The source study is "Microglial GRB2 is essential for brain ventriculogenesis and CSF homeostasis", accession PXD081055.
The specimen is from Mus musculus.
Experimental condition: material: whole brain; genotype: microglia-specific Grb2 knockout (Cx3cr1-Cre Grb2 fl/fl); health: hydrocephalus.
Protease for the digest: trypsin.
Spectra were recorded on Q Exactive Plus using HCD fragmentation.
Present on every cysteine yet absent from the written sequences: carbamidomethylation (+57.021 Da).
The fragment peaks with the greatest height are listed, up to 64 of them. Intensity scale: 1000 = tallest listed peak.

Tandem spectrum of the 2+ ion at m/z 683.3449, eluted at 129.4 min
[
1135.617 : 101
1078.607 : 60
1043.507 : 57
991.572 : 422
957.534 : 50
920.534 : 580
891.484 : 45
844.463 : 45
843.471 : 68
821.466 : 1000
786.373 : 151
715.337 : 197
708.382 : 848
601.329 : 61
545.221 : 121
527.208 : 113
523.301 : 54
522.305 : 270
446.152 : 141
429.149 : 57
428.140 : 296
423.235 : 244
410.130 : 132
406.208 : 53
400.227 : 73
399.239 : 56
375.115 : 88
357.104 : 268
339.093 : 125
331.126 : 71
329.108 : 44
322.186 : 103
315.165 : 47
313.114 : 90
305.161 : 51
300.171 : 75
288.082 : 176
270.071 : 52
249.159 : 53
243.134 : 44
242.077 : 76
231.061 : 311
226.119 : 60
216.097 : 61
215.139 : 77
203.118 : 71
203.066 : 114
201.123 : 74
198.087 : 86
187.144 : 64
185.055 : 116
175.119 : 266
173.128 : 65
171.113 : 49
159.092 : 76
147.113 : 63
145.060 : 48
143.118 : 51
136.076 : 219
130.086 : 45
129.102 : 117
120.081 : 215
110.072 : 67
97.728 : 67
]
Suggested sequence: DDGSAVIWVTFR (prob. 0.99)
Calculated monoisotopic mass: 1364.6725 Da | Mass error: +2.0 ppm | Matched intensity: 74% | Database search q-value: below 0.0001 | Observed mass: 1364.675 Da | Residues whose order the peaks leave open: none
Peak assignments:
120.08,immonium F
143.12,AV-CO internal
145.06,GS internal
159.09,immonium W
171.11,AV internal
173.13,VT-CO internal
175.12,y1
198.09,GSA-H2O internal
201.12,VT internal
203.07,a2
216.10,GSA internal
231.06,b2
270.07,b3-H2O
288.08,b3
300.17,IW internal
305.16,y2-NH3
315.17,GSAV internal
322.19,y2
331.13,DGSA internal
357.10,b4-H2O
375.12,b4
399.24,VIW internal
406.21,y3-NH3
423.24,y3
428.14,b5-H2O
446.15,b5
522.31,y4
527.21,b6-H2O
545.22,b6
708.38,y5
821.47,y6
920.53,y7
991.57,y8
1078.61,y9
1135.62,y10